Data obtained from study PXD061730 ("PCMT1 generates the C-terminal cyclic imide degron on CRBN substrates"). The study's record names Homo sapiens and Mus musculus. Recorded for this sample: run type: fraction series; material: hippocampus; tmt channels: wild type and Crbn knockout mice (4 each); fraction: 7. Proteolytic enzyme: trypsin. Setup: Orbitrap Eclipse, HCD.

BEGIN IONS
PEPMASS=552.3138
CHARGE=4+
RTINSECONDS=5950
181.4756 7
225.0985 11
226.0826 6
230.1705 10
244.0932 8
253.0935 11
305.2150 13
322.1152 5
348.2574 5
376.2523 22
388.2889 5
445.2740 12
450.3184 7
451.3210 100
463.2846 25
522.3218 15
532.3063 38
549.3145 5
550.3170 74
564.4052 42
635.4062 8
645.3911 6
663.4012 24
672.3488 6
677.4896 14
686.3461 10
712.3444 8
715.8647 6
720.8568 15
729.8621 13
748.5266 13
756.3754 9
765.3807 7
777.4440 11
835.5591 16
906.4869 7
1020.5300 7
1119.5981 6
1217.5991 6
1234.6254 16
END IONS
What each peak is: 225.0985 [int HS] | 226.0826 [int NE-H2O] | 244.0932 [int NE] | 253.0935 [int DH] | 305.2150 [tag ion] | 348.2574 [a1] | 376.2523 [b1] | 445.2740 [b2-H2O] | 451.3210 [y1] | 463.2846 [b2] | 522.3218 [a3] | 532.3063 [b3-H2O] | 550.3170 [b3] | 564.4052 [y2] | 635.4062 [a4] | 645.3911 [b4-H2O] | 663.4012 [b4] | 677.4896 [y3] | 686.3461 [b10++] | 720.8568 [b11-H2O++] | 729.8621 [b11++] | 748.5266 [y4] | 756.3754 [b12-H2O++] | 765.3807 [b12++] | 777.4440 [b5] | 835.5591 [y5] | 906.4869 [b6] | 1020.5300 [b7] | 1119.5981 [b8] | 1217.5991 [b9-NH3] | 1234.6254 [b9]
First choice: (tmtpro)-ASSLNENVDHSALLK(tmtpro)
Reliability: near certain
Modifications: a TMTpro tag on the N-terminus and a TMTpro tag on K15
Backbone bonds with an ion: 14 of 14
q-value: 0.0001
Precursor neutral mass: 2205.226 Da
Order not fixed by the main ion series: none